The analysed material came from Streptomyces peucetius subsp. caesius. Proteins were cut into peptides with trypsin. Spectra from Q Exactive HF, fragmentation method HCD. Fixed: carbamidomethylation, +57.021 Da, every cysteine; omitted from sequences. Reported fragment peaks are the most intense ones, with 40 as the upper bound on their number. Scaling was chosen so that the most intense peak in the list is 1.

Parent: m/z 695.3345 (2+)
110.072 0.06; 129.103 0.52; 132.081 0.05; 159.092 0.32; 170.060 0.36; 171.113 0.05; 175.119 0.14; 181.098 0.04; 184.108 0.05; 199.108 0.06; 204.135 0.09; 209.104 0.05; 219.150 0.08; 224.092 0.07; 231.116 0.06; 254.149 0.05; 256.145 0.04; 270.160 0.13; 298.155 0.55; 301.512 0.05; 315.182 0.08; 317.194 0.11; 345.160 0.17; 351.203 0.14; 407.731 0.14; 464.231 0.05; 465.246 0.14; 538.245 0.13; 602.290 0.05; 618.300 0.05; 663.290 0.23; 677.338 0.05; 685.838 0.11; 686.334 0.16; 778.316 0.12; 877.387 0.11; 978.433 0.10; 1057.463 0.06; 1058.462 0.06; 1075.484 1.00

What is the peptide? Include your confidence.
* WKPTVDAEQCR - 0.99

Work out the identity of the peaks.
- W immonium, 159.09
- internal PT-CO, 171.11
- y1, 175.12
- internal PT-H2O, 181.10
- internal PT, 199.11
- b2-NH3, 298.16
- b2, 315.18
- b8^2, 464.23
- y9^2, 538.25
- y10^2, 602.29
- y5, 663.29
- parent-H2O^2, 686.33
- y6, 778.32
- y7, 877.39
- y8, 978.43
- y9-NH3, 1058.46
- y9, 1075.48

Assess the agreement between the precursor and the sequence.
The computed m/z is 695.3326; the error is therefore +2.7 ppm.

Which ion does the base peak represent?
That's y9 at m/z 1075.484, in other words the last 9 residues (PTVDAEQCR), charge 1+.

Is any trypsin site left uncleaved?
Missed cleavages: none.